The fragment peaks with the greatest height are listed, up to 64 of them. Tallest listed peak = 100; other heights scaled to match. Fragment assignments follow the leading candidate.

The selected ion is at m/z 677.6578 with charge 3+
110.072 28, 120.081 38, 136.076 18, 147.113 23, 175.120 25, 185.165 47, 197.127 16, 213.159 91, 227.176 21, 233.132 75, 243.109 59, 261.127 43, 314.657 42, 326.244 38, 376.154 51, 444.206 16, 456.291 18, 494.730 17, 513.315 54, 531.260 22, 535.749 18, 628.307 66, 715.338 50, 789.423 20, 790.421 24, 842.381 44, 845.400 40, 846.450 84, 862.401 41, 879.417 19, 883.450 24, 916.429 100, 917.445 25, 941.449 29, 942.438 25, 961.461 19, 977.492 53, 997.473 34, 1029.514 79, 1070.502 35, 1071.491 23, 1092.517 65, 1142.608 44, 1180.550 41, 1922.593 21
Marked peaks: y1+ (175.12), y5+ (531.26), y6+ (628.31), y6++ (314.66), y7+ (715.34), y8+ (862.40), b8+ (842.38), b9+ (941.45), b10+ (1070.50), b10++ (535.75), Imm-H (110.07), Imm-F (120.08)
Possible sequences: {"GGLHFSDQVEVFSPPGSDR": 0.90}
Elemental formula: C89H131N25O30
Mass error: +1.1 ppm
Intensity explained: 25%
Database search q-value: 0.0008
Protein match: Collagen alpha-2(VI) chain (COL6A2, P12110)
Protein positions: 97-115
Species: Homo sapiens
Measured neutral mass: 2029.952 Da
Peptide ends: one end was not made by the enzyme

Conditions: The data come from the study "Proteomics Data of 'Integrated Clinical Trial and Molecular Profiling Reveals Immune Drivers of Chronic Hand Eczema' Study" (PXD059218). The biological source of the sample is Homo sapiens. Recorded for this sample: material: skin. For digestion, trypsin was used. MS/MS on Orbitrap Exploris 480, fragmentation by HCD.